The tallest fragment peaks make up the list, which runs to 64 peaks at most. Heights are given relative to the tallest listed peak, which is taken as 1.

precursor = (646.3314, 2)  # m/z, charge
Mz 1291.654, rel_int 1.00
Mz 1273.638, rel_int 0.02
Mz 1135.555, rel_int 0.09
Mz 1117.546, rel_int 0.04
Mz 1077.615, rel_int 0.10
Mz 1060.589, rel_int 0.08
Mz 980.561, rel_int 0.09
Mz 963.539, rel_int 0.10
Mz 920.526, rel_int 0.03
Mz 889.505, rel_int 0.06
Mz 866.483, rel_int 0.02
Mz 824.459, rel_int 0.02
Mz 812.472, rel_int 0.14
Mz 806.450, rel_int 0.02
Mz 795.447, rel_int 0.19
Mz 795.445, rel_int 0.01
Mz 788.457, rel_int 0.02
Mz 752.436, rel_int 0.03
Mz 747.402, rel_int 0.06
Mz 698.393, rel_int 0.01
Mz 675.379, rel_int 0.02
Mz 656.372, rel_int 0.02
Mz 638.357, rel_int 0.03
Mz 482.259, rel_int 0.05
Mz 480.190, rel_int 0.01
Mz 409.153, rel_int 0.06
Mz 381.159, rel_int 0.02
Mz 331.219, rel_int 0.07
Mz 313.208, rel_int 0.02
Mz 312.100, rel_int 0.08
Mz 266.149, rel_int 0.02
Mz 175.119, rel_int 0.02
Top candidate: C(+39.99)APPAPGLVDRR (moderate)
Fragment assignments: 175.119 y1, 266.149 internal-APP, 312.100 b3, 313.208 y2-18, 331.219 y2, 381.159 a4, 409.153 b4, 480.190 b5, 482.259 internal-PGLVD, 638.357 internal-PGLVDR, 698.393 y6-17, 795.447 y7-17, 812.472 y7, 866.483 y8-17, 963.539 y9-17, 980.561 y9, 1060.589 y10-17, 1077.615 y10, 1117.546 b11, 1291.654 precursor

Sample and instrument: Taxonomy: Chlamydomonas reinhardtii. Experimental condition: material: cells, membrane-enriched pellet; treatment: UV-B; time: 16 h; medium: High Salt Medium. Proteins were subjected to digestion with trypsin. Instrument of acquisition: Q Exactive HF.